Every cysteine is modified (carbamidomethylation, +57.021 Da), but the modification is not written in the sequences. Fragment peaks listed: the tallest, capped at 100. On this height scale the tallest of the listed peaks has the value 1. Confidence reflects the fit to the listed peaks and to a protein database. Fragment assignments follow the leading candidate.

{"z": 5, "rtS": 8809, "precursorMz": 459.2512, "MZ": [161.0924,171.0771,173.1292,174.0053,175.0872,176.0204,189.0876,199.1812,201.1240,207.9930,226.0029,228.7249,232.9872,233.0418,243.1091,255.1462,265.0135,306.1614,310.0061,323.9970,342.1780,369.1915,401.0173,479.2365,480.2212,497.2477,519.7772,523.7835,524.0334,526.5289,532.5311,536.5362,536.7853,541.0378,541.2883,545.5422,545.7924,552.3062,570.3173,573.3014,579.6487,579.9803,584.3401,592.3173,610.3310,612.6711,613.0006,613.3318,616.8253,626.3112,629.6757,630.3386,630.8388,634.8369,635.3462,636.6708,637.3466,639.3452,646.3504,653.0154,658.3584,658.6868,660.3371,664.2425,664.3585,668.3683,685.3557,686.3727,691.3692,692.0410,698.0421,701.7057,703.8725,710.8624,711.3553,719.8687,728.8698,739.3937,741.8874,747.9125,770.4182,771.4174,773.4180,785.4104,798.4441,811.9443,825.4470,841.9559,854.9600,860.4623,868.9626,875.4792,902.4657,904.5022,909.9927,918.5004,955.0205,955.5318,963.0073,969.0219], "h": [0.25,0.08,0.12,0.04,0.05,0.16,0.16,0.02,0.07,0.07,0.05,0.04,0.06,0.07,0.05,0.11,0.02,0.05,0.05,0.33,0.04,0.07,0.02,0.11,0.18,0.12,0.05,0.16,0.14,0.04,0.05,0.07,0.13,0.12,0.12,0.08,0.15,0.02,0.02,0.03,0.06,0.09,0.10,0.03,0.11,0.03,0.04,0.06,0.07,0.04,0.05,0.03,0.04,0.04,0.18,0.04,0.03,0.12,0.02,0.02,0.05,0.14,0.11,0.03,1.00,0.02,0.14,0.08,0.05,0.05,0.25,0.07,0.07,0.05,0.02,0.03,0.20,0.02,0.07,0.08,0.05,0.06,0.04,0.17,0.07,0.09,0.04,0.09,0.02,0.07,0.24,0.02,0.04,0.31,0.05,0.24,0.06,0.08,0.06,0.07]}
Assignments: 255.1462 y2 +VH, 369.1915 y3 +N, 497.2477 y4 +Q, 610.3310 y5 +L, 639.3452 y10 2+, 703.8725 y11 2+ +E, 635.3462 y15 3+, 664.3585 y16 3+ +S, 698.0421 y17 3+ +T, 201.1240 b2 +IS, 773.4180 b7, 785.4104 b13 2+, 841.9559 b14 2+ +L, 479.2365 y4-H2O, 480.2212 y4-NH3, 630.8388 y10-NH3 2+, 173.1292 a2, 342.1780 internal QNV
Possible sequences:
* ISTSVRELENFRHLLQNVH (very strong)
Theoretical neutral mass: 2291.2135 Da
Error: +2.7 ppm
Matched intensity: 32%
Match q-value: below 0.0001
Protein: ERO1-like protein alpha (Ero1a, Q8R180)
Residues: 446-464
Order not shown by the fragments: I1-S2, V5-E7, N10-H13, V18-H19

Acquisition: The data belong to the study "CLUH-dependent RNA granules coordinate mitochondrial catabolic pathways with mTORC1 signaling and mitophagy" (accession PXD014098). In terms of species, the sample is from Mus musculus. Conditions of this sample: material: primary hepatocytes; genotype: liver-specific Cluh knockout. The protease used was trypsin. Instrument: Q Exactive (fragmentation by HCD).